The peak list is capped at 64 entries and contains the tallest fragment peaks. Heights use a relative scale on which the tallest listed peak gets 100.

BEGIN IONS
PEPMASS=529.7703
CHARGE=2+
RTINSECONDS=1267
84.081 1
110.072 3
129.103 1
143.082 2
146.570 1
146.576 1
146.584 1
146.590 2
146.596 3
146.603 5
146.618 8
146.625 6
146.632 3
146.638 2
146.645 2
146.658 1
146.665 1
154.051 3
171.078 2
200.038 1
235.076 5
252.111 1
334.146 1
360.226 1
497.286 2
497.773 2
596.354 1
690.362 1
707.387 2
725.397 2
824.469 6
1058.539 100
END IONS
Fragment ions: 84.081 -> imm. K-NH3; 110.072 -> imm. H; 171.078 -> b2-CH4SO; 235.076 -> b2; 334.146 -> b3; 360.226 -> y3; 497.286 -> y4; 497.773 -> parent-CH4SO^2; 596.354 -> y5; 707.387 -> y6-H2O; 725.397 -> y6; 824.469 -> y7; 1058.539 -> parent
First choice: SM(+15.99)VEVHNKV (confidence 90%)
Chemical formula: C44H75N13O15S; Calculated monoisotopic mass: 1057.5226 Da; Precursor error: +3.2 ppm; Intensity explained: 74%; Backbone bonds with an ion: 5 of 8; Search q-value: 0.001; Source protein: Putative GTP-binding protein 6 (GTPBP6, O43824); Protein positions: 412-420; Taxon: Homo sapiens; Residues the ladder does not order: S1-M2, N7-V9

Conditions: Source species: Homo sapiens. Sample conditions: run type: fraction series; strain: SK-N-MC expressing HLA-A*02:01; material: cells; health: Ewing sarcoma; treatment: untreated; extract: HLA class I peptides (bb7.2 immunoprecipitation); fraction: 2. Proteolytic digestion was not part of the sample preparation. Instrument for these spectra: Orbitrap Fusion.